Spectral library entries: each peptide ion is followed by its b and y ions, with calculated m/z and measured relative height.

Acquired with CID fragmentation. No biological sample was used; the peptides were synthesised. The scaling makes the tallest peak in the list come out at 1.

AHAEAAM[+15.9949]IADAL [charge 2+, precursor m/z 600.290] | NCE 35
mz: 203.139, intensity: 0.030, id: y2
mz: 318.166, intensity: 0.030, id: y3
mz: 389.203, intensity: 0.020, id: y4
mz: 406.192, intensity: 0.030, id: b8++
mz: 441.711, intensity: 0.070, id: b9++
mz: 480.220, intensity: 0.020, id: b5
mz: 499.224, intensity: 0.270, id: b10++
mz: 502.287, intensity: 0.090, id: y5
mz: 534.743, intensity: 1.000, id: b11++
mz: 551.257, intensity: 0.050, id: b6
mz: 564.771, intensity: 0.020, id: y11++
mz: 649.323, intensity: 0.020, id: y6
mz: 698.293, intensity: 0.090, id: b7
mz: 720.360, intensity: 0.010, id: y7
mz: 811.377, intensity: 0.120, id: b8
mz: 882.414, intensity: 0.120, id: b9
mz: 997.441, intensity: 0.110, id: b10
mz: 1068.478, intensity: 0.050, id: b11

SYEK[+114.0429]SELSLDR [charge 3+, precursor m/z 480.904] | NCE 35
mz: 175.119, intensity: 0.040, id: y1
mz: 202.119, intensity: 0.010, id: y3++
mz: 245.635, intensity: 0.080, id: y4++
mz: 251.103, intensity: 0.260, id: b2
mz: 290.146, intensity: 0.160, id: y2
mz: 302.177, intensity: 0.270, id: y5++
mz: 311.645, intensity: 0.010, id: b4++
mz: 355.161, intensity: 0.030, id: b5++
mz: 366.698, intensity: 0.020, id: y6++
mz: 380.145, intensity: 0.090, id: b3
mz: 403.230, intensity: 0.350, id: y3
mz: 419.682, intensity: 0.170, id: b6++
mz: 490.262, intensity: 1.000, id: y4
mz: 519.741, intensity: 0.120, id: b8++
mz: 531.283, intensity: 0.130, id: y8++
mz: 576.283, intensity: 0.040, id: b9++
mz: 595.804, intensity: 0.560, id: y9++
mz: 603.346, intensity: 0.330, id: y5
mz: 622.283, intensity: 0.090, id: b4
mz: 633.796, intensity: 0.020, id: b10++
mz: 677.336, intensity: 0.040, id: y10++
mz: 709.315, intensity: 0.050, id: b5
mz: 732.389, intensity: 0.020, id: y6
mz: 819.421, intensity: 0.010, id: y7
mz: 838.358, intensity: 0.140, id: b6
mz: 951.442, intensity: 0.030, id: b7

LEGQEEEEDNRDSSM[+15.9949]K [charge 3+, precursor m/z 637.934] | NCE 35
mz: 243.134, intensity: 0.060, id: b2
mz: 427.195, intensity: 0.040, id: y7++
mz: 428.214, intensity: 0.010, id: b4
mz: 468.212, intensity: 0.020, id: y4
mz: 549.230, intensity: 0.020, id: y9++
mz: 557.257, intensity: 0.010, id: b5
mz: 613.751, intensity: 0.030, id: y10++
mz: 678.273, intensity: 0.030, id: y11++
mz: 722.795, intensity: 0.010, id: b12++
mz: 742.794, intensity: 0.110, id: y12++
mz: 806.823, intensity: 0.020, id: y13++
mz: 835.334, intensity: 1.000, id: y14++
mz: 899.855, intensity: 0.140, id: y15++
mz: 1059.411, intensity: 0.010, id: b9

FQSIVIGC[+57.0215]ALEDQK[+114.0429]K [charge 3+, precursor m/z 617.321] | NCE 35
mz: 259.158, intensity: 0.070, id: y3++
mz: 276.134, intensity: 0.160, id: b2
mz: 363.166, intensity: 0.020, id: b3
mz: 389.251, intensity: 0.020, id: y2
mz: 437.735, intensity: 0.020, id: y6++
mz: 473.254, intensity: 0.010, id: y7++
mz: 517.309, intensity: 0.040, id: y3
mz: 553.269, intensity: 0.020, id: y8++
mz: 575.319, intensity: 0.020, id: b5
mz: 581.780, intensity: 0.130, id: y9++
mz: 632.336, intensity: 0.070, id: y4
mz: 638.322, intensity: 0.070, id: y10++
mz: 688.403, intensity: 0.230, id: b6
mz: 744.398, intensity: 0.190, id: y12++
mz: 745.424, intensity: 0.020, id: b7
mz: 761.379, intensity: 0.100, id: y5
mz: 787.914, intensity: 1.000, id: y13++
mz: 851.943, intensity: 0.050, id: y14++
mz: 874.463, intensity: 0.040, id: y6
mz: 945.500, intensity: 0.010, id: y7
mz: 976.492, intensity: 0.020, id: b9
mz: 1162.552, intensity: 0.020, id: y9

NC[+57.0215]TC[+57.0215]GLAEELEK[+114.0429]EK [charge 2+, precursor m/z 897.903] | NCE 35
mz: 275.081, intensity: 0.090, id: b2
mz: 276.155, intensity: 0.030, id: y2
mz: 376.129, intensity: 0.040, id: b3
mz: 509.756, intensity: 0.020, id: y7++
mz: 518.293, intensity: 0.300, id: y3
mz: 536.159, intensity: 0.040, id: b4
mz: 545.275, intensity: 0.010, id: y8++
mz: 593.181, intensity: 0.030, id: b5
mz: 601.817, intensity: 0.010, id: y9++
mz: 630.328, intensity: 0.030, id: y10++
mz: 647.336, intensity: 0.280, id: y4
mz: 706.265, intensity: 0.150, id: b6
mz: 710.343, intensity: 0.070, id: y11++
mz: 760.420, intensity: 0.530, id: y5
mz: 777.302, intensity: 0.090, id: b7
mz: 824.851, intensity: 0.070, id: b13++
mz: 840.882, intensity: 0.750, id: y13++
mz: 889.463, intensity: 0.420, id: y6
mz: 906.344, intensity: 0.010, id: b8
mz: 1018.505, intensity: 0.570, id: y7
mz: 1035.387, intensity: 0.070, id: b9
mz: 1089.542, intensity: 1.000, id: y8
mz: 1148.471, intensity: 0.090, id: b10
mz: 1202.626, intensity: 0.130, id: y9
mz: 1259.648, intensity: 0.420, id: y10
mz: 1277.514, intensity: 0.090, id: b11
mz: 1419.678, intensity: 0.290, id: y11
mz: 1519.652, intensity: 0.080, id: b12
mz: 1520.726, intensity: 0.260, id: y12
mz: 1648.694, intensity: 0.050, id: b13

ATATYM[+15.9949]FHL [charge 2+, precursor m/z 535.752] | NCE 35
mz: 173.092, intensity: 0.230, id: b2
mz: 244.129, intensity: 0.020, id: b3
mz: 269.161, intensity: 0.060, id: y2
mz: 282.136, intensity: 0.020, id: y4++
mz: 345.177, intensity: 0.200, id: b4
mz: 363.668, intensity: 0.060, id: y5++
mz: 414.191, intensity: 0.040, id: y6++
mz: 416.229, intensity: 0.190, id: y3
mz: 449.710, intensity: 1.000, id: y7++
mz: 470.205, intensity: 0.280, id: b8++
mz: 500.234, intensity: 0.180, id: y8++
mz: 508.240, intensity: 0.100, id: b5
mz: 563.265, intensity: 0.330, id: y4
mz: 655.276, intensity: 0.090, id: b6
mz: 726.328, intensity: 0.720, id: y5
mz: 802.344, intensity: 0.030, id: b7
mz: 827.376, intensity: 0.670, id: y6
mz: 898.413, intensity: 0.960, id: y7
mz: 939.403, intensity: 0.020, id: b8

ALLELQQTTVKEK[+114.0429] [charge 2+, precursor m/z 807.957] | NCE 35
mz: 261.156, intensity: 0.130, id: y1
mz: 298.213, intensity: 0.050, id: b3
mz: 390.198, intensity: 0.150, id: y2
mz: 427.255, intensity: 0.190, id: b4
mz: 518.293, intensity: 1.000, id: y3
mz: 538.291, intensity: 0.060, id: y8++
mz: 540.339, intensity: 0.170, id: b5
mz: 594.833, intensity: 0.060, id: y9++
mz: 617.362, intensity: 0.300, id: y4
mz: 659.354, intensity: 0.120, id: y10++
mz: 668.398, intensity: 0.170, id: b6
mz: 677.882, intensity: 0.040, id: b12++
mz: 715.896, intensity: 0.260, id: y11++
mz: 718.409, intensity: 0.440, id: y5
mz: 772.438, intensity: 0.200, id: y12++
mz: 796.456, intensity: 0.150, id: b7
mz: 819.457, intensity: 0.420, id: y6
mz: 897.504, intensity: 0.140, id: b8
mz: 947.516, intensity: 0.360, id: y7
mz: 998.552, intensity: 0.070, id: b9
mz: 1075.574, intensity: 0.380, id: y8
mz: 1097.620, intensity: 0.210, id: b10
mz: 1188.658, intensity: 0.290, id: y9
mz: 1225.715, intensity: 0.020, id: b11
mz: 1317.701, intensity: 0.090, id: y10
mz: 1354.758, intensity: 0.330, id: b12
mz: 1430.785, intensity: 0.020, id: y11

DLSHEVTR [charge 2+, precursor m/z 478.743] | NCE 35
mz: 175.119, intensity: 0.030, id: y1
mz: 229.118, intensity: 0.100, id: b2
mz: 276.167, intensity: 0.070, id: y2
mz: 316.150, intensity: 0.030, id: b3
mz: 321.172, intensity: 0.480, id: y5++
mz: 364.688, intensity: 1.000, id: y6++
mz: 375.235, intensity: 0.170, id: y3
mz: 421.230, intensity: 0.410, id: y7++
mz: 453.209, intensity: 0.080, id: b4
mz: 504.278, intensity: 0.360, id: y4
mz: 582.252, intensity: 0.090, id: b5
mz: 641.337, intensity: 0.260, id: y5
mz: 681.320, intensity: 0.050, id: b6
mz: 728.369, intensity: 0.450, id: y6
mz: 782.368, intensity: 0.040, id: b7

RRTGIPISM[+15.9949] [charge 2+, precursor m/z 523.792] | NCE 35
mz: 166.053, intensity: 0.111, id: y1
mz: 236.143, intensity: 0.044, id: b4++
mz: 253.085, intensity: 0.400, id: y2
mz: 292.685, intensity: 0.067, id: b5++
mz: 313.210, intensity: 0.133, id: b2
mz: 341.211, intensity: 0.200, id: b6++
mz: 397.753, intensity: 0.622, id: b7++
mz: 441.269, intensity: 1.000, id: b8++
mz: 445.742, intensity: 0.111, id: y8++
mz: 463.222, intensity: 0.978, id: y4
mz: 471.279, intensity: 0.067, id: b4
mz: 576.306, intensity: 0.044, id: y5
mz: 584.363, intensity: 0.422, id: b5
mz: 734.375, intensity: 0.044, id: y7
mz: 794.500, intensity: 0.089, id: b7
mz: 881.532, intensity: 0.067, id: b8
mz: 890.476, intensity: 0.044, id: y8

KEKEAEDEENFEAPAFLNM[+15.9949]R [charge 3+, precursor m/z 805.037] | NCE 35
mz: 258.145, intensity: 0.010, id: b2
mz: 415.698, intensity: 0.010, id: b7++
mz: 432.723, intensity: 0.200, id: y7++
mz: 436.197, intensity: 0.070, id: y3
mz: 468.242, intensity: 0.070, id: y8++
mz: 480.219, intensity: 0.020, id: b8++
mz: 544.741, intensity: 0.020, id: b9++
mz: 549.281, intensity: 0.070, id: y4
mz: 586.320, intensity: 0.030, id: b5
mz: 601.762, intensity: 0.040, id: b10++
mz: 606.298, intensity: 0.030, id: y10++
mz: 663.319, intensity: 0.020, id: y11++
mz: 675.296, intensity: 0.130, id: b11++
mz: 696.350, intensity: 0.150, id: y5
mz: 715.362, intensity: 0.090, id: b6
mz: 727.840, intensity: 0.020, id: y12++
mz: 739.818, intensity: 0.400, id: b12++
mz: 767.387, intensity: 0.120, id: y6
mz: 775.336, intensity: 1.000, id: b13++
mz: 792.362, intensity: 0.040, id: y13++
mz: 823.863, intensity: 0.030, id: b14++
mz: 830.389, intensity: 0.060, id: b7
mz: 849.875, intensity: 0.010, id: y14++
mz: 859.381, intensity: 0.110, id: b15++
mz: 864.440, intensity: 0.840, id: y7
mz: 914.396, intensity: 0.020, id: y15++
mz: 932.915, intensity: 0.070, id: b16++
mz: 935.477, intensity: 0.270, id: y8
mz: 949.915, intensity: 0.010, id: y16++
mz: 959.432, intensity: 0.030, id: b8
mz: 989.457, intensity: 0.100, id: b17++
mz: 1014.436, intensity: 0.020, id: y17++
mz: 1046.479, intensity: 0.040, id: b18++
mz: 1064.519, intensity: 0.160, id: y9
mz: 1078.484, intensity: 0.030, id: y18++
mz: 1088.474, intensity: 0.040, id: b9
mz: 1119.997, intensity: 0.030, id: b19++
mz: 1143.005, intensity: 0.060, id: y19++
mz: 1202.517, intensity: 0.020, id: b10
mz: 1211.588, intensity: 0.020, id: y10
mz: 1349.586, intensity: 0.010, id: b11
mz: 1478.628, intensity: 0.020, id: b12
mz: 1549.665, intensity: 0.070, id: b13